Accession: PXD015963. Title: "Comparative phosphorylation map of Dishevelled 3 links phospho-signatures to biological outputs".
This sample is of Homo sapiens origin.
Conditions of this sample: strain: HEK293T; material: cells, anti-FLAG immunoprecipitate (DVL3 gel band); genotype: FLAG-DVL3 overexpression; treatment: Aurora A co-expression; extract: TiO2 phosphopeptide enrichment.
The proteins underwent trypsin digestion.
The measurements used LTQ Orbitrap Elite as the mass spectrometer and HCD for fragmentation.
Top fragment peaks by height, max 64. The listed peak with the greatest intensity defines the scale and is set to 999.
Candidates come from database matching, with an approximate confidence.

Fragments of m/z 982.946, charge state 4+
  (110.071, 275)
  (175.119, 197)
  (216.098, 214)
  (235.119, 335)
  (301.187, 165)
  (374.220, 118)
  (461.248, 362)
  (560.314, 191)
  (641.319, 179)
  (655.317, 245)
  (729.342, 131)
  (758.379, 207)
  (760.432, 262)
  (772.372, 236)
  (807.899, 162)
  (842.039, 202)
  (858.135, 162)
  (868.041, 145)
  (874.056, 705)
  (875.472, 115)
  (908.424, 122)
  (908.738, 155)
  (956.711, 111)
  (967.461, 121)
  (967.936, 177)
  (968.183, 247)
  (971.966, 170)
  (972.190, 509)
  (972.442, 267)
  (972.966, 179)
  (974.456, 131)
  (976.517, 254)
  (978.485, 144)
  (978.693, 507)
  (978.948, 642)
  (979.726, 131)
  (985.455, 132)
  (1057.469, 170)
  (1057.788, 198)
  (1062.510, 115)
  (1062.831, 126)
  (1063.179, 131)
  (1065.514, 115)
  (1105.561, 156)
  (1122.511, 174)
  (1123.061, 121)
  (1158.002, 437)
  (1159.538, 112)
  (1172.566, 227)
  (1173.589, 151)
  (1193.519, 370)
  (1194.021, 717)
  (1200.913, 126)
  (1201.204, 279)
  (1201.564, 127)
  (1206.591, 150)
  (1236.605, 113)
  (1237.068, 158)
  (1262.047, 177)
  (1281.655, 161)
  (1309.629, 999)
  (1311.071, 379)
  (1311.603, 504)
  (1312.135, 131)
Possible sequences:
1. TGGIGDSRPPSFHPHAGGGSQENLDNDTETDSLVSAQR with a sodium ion in place of a proton (+21.982 Da) (unlocalised) (confidence 0.40)
Fragment assignments:
| m/z | ion |
|---|---|
| 1309.629 | b13 |
| 1194.021 | y23²⁺ 13C |
| 874.056 | y25³⁺ |
| 978.948 | prec-NH3⁴⁺ 13C |
| 978.693 | prec-NH3⁴⁺ |
| 1158.002 | y22²⁺ |
| 1193.519 | y23²⁺ |
| 461.248 | y4 |
| 235.119 | int HP |
| 110.071 | Imm-H |
| 760.432 | y7 |
| 976.517 | y9 |
| 655.317 | b13²⁺ |
| 772.372 | b15²⁺ |
| 1172.566 | b12 |
| 216.098 | b3 |
| 175.119 | y1 |
| 560.314 | y5 |
| 1262.047 | y24²⁺ |
| 1122.511 | b23²⁺ |
| 807.899 | b16²⁺ |
| 1105.561 | y10 |
| 1206.591 | y11 |
| 729.342 | y13²⁺ |
| 374.220 | y3 |
| 875.472 | y8 |